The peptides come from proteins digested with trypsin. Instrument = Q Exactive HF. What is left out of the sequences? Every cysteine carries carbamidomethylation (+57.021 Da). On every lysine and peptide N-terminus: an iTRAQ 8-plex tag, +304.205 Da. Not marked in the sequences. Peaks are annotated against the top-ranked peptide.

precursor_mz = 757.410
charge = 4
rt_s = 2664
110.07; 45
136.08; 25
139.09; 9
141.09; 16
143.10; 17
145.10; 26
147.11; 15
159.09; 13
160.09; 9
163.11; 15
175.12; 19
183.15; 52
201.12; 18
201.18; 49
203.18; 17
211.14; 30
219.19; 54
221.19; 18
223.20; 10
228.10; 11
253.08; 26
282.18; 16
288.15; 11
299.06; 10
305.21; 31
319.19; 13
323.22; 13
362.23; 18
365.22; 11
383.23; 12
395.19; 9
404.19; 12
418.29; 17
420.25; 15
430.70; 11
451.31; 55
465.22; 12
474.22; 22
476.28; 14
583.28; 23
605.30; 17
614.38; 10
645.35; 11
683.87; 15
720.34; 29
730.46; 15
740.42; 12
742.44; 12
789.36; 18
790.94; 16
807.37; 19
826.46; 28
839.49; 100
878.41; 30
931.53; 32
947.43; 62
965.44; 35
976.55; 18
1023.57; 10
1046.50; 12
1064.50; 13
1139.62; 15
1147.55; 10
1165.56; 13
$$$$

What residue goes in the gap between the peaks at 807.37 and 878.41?
The gap equals 71.04 and corresponds to alanine (A), which has a residue mass of 71.04.

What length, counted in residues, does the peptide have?
Its length is 23 residues.

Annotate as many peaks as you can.
110.07 imm H | 136.08 imm Y | 183.15 int(PI-CO) | 201.12 int(VT) | 211.14 int(PI) | 282.18 int(PIA) | 288.15 int(SVT) | 362.23 b(1) | 420.25 y(5)++ | 451.31 y(1) | 476.28 b(2) | 614.38 y(2) | 683.87 y(9)++ | 720.34 b(4) | 740.42 y(10)++ | 742.44 y(4) | 789.36 b(5)-H2O | 790.94 y(11)++ | 807.37 b(5) | 826.46 y(12)++ | 839.49 y(5) | 878.41 b(6) | 931.53 y(14)++ | 947.43 b(7)-H2O | 965.44 b(7) | 976.55 y(6) | 1046.50 b(8)-H2O | 1064.50 b(8) | 1139.62 y(7) | 1147.55 b(9)-H2O | 1165.56 b(9)

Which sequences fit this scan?
  GNEDSASVTPIATINLYHPGAYK - 0.99